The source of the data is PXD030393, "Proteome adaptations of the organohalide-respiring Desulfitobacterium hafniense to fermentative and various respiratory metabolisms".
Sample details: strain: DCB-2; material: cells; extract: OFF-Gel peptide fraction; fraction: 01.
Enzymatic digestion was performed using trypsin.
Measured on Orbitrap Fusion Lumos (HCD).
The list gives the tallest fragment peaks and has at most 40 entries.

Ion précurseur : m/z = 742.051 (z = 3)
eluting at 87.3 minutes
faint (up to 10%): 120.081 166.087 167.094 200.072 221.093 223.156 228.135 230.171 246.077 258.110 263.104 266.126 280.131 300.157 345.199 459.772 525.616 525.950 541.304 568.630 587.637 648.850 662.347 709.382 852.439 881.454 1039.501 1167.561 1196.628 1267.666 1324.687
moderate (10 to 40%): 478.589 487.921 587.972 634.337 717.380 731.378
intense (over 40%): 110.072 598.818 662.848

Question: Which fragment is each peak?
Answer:
166.087 → y1
280.131 → y2
345.199 → b1
459.772 → b4++
541.304 → b5++
1196.628 → b6
598.818 → b6++
1267.666 → b7
634.337 → b7++
1324.687 → b8
662.848 → b8++
731.378 → b9++
852.439 → b11++
263.104 → y2-NH3
228.135 → int LN
258.110 → int EGA
266.126 → int AGH
300.157 → int IEG
110.072 → immonium H
120.081 → immonium F
230.171 → intact tag

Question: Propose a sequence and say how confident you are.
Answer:
  (+229.16)-DK(+229.16)SEYDAGHIEGALNF (confident, 99%)